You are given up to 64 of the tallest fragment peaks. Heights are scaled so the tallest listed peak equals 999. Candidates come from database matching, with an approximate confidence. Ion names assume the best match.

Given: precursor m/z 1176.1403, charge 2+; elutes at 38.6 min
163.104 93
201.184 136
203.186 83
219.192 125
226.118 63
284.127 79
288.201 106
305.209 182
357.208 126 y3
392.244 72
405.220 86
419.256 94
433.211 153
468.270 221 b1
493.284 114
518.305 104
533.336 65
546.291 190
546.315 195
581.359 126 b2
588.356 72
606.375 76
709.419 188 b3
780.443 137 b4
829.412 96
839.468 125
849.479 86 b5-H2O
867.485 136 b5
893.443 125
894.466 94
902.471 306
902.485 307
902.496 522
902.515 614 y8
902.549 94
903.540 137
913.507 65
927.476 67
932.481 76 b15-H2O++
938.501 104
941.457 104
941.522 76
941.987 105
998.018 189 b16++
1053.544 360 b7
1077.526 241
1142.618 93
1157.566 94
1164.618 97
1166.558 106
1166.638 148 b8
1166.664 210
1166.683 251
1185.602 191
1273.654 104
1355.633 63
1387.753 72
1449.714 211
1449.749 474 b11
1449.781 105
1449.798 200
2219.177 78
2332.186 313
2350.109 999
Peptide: [iTRAQ8plex]-YLQASADIPADPPTHLPQI, almost certain
Calculated mass: 2350.2476 Da
Precursor mass error: +7.9 ppm
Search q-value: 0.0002
Order not shown by the fragments: A6-D7, P9-D11, P12-L16, P17-I19

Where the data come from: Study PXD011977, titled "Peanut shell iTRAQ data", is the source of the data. The analysed material came from Arachis hypogaea. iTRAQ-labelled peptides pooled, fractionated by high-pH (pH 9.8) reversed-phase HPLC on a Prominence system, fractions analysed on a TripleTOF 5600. enzyme=trypsin. Which instrument? TripleTOF 5600.